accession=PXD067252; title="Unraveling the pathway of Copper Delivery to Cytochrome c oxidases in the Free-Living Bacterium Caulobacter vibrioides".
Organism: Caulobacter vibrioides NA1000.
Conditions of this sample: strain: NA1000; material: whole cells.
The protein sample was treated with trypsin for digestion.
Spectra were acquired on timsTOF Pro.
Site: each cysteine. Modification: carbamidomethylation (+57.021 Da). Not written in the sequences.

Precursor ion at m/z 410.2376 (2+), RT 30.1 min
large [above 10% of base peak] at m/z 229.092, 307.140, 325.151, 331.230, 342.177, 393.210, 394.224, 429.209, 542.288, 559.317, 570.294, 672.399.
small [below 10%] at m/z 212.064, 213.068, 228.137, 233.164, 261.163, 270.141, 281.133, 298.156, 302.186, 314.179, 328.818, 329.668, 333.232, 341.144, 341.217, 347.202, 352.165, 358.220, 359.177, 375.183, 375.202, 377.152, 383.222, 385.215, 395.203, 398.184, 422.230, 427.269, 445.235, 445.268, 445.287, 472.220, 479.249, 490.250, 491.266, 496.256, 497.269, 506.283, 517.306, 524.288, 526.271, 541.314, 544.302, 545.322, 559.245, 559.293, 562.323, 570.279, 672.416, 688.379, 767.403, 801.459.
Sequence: FLNALEI
Match confidence: strong, 90%
Not ruled out: none in contention
PTMs: none | Theoretical neutral mass: 818.4538 Da | Precursor error: +8.3 ppm | Bonds covered: 5 of 6 | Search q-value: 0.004 | Source protein: O-succinylhomoserine sulfhydrylase (metZ, A0A0H3C9I9) | Protein positions: 325-331 | Measured neutral mass: 818.461 Da | Order taken from the database: A4-L5
Peak identities: y4 (445.268); y6 (672.399); b2 (261.163); b3 (375.202); b5 (559.317); b6 (688.379); b4-NH3 (429.209); b5-H2O (541.314); b5-NH3 (542.288); a2 (233.164); a3 (347.202)